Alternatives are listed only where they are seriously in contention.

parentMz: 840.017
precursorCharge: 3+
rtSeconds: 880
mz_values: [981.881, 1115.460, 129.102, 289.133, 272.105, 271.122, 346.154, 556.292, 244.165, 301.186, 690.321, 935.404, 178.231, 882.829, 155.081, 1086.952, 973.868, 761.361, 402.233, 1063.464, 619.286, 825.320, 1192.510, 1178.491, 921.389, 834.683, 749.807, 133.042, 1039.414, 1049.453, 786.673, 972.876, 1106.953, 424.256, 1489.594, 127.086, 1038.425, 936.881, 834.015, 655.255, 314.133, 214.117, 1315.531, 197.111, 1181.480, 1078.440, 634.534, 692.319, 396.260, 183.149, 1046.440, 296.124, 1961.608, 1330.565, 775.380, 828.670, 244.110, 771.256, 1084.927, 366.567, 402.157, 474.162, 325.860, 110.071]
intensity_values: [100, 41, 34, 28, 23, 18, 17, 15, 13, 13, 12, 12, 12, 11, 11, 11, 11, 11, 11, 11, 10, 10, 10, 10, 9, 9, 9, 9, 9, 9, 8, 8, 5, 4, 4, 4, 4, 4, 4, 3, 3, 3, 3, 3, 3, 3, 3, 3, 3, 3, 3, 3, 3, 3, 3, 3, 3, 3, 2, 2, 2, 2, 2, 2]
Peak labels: [(244.165, "y2"), (301.186, "y3"), (402.233, "y4"), (619.286, "y6"), (690.321, "y7"), (761.361, "y8"), (921.389, "y9"), (1049.453, "y10"), (1178.491, "y11"), (1489.594, "y13"), (825.320, "y14²⁺"), (882.829, "y15²⁺"), (981.881, "y17²⁺"), (1038.425, "y18²⁺"), (1086.952, "y19²⁺"), (1115.460, "y20²⁺"), (786.673, "y21³⁺"), (289.133, "b2"), (346.154, "b3"), (556.292, "b5"), (129.102, "y1-H2O"), (972.876, "y17-H2O²⁺"), (1078.440, "y19-NH3²⁺"), (1106.953, "y20-NH3²⁺"), (271.122, "b2-H2O"), (272.105, "b2-NH3"), (133.042, "a1"), (834.015, "precursor-H2O³⁺"), (127.086, "internal GP-CO"), (155.081, "internal GP"), (296.124, "internal PTD-H2O"), (314.133, "internal PTD"), (396.260, "internal KGPL"), (474.162, "internal PTDC(cam)"), (110.071, "imm H")]
Rank 1: C(cam)KGPLPTDC(cam)C(pam)HEQC(cam)AAGC(cam)TGPK (prob. 0.75)
Precursor neutral mass: 2517.029 Da

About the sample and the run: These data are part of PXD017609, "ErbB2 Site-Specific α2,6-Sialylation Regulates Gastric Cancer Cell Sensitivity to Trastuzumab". The sample was taken from Homo sapiens. Conditions of this sample: material: ErbB2 immunoprecipitate, gel band. Digest: trypsin. Precursors were fragmented using HCD; instrument: Orbitrap Fusion.